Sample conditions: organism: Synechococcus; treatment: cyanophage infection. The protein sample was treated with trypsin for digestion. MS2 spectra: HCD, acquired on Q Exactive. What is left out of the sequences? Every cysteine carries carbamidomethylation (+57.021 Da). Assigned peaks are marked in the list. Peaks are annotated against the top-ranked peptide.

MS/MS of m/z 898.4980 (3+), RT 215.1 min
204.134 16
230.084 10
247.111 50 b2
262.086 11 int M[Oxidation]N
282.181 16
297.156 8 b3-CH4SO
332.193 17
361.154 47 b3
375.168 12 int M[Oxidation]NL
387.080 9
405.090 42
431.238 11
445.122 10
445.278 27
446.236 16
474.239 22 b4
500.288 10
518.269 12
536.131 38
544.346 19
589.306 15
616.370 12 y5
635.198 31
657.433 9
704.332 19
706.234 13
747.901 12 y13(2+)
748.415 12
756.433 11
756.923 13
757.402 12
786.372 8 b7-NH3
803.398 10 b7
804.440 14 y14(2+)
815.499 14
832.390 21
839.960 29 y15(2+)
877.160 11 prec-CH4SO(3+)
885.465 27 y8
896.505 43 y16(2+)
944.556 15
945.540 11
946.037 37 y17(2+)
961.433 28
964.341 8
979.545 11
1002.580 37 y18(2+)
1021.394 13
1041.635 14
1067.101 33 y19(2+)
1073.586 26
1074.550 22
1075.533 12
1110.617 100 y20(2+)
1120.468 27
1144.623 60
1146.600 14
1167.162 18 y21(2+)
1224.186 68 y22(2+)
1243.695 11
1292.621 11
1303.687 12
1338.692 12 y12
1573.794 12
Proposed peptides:
1. VM[Oxidation]NLSELVIALRPEVQPGDELNLK (confidence 90%)
PTMs: oxidation on M2 | Calculated mass: 2692.4470 Da | Bond coverage: 13 of 23 | Precursor neutral mass: 2692.472 Da | Stretches of unproven order: V1-M2, P13-Q16, P17-D19, E20-K24